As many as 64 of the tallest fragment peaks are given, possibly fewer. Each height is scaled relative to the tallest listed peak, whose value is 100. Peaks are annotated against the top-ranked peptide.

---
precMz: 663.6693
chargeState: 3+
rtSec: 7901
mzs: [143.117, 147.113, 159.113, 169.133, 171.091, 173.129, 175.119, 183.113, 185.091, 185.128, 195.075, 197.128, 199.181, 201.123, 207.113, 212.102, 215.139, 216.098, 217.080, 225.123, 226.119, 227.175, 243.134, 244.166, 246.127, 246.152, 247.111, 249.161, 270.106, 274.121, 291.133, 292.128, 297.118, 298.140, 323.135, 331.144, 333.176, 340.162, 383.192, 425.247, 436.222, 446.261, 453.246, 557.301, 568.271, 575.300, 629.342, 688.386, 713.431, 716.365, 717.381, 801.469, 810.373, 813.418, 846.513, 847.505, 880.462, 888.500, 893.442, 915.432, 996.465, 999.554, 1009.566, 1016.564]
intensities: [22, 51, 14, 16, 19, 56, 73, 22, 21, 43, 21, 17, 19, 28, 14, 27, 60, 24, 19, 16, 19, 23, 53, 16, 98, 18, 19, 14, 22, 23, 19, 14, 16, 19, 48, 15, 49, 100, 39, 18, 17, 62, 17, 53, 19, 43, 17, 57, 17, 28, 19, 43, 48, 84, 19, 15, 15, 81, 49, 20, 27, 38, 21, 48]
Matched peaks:
147.113  y(1)
333.176  y(3)
446.261  y(4)
575.300  y(5)
688.386  y(6)
801.469  y(7)
888.500  y(8)
1016.564  y(9)
212.102  b(2)
340.162  b(3)
453.246  b(4)
568.271  b(5)
810.373  b(7)
195.075  b(2)-NH3
323.135  b(3)-NH3
436.222  b(4)-NH3
425.247  a(4)
173.129  int. SL-CO
183.113  int. SL-H2O
199.181  int. LL-CO
201.123  int. SL
215.139  int. LE-CO
216.098  int. QS
225.123  int. LE-H2O
227.175  int. LL
243.134  int. LE
292.128  int. QY
Peptide: (+26.02)-QGQIDNQYQSLLELGEK (probable)
Calculated monoisotopic mass: 1987.9851 Da
Bonds covered: 13 of 16
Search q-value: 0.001
Source protein: Isoform 2 of Spectrin alpha chain, non-erythrocytic 1 (Sptan1, P16546-2)
Residues: 1046-1062
Taxon: Mus musculus
Measured neutral mass: 1987.986 Da
Residues the ladder does not order: Q1-G2, N6-Q7, G15-E16

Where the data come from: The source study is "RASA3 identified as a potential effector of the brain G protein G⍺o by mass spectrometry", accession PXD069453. This sample is of Mus musculus origin. Experimental condition: material: whole brain lysate immunoprecipitate; treatment: anti-Gαo IP, GDP; dose: 100 µM nucleotide; extract: gel plug in-gel tryptic digest. Protease: trypsin. Data were collected with HCD fragmentation on Q Exactive Plus.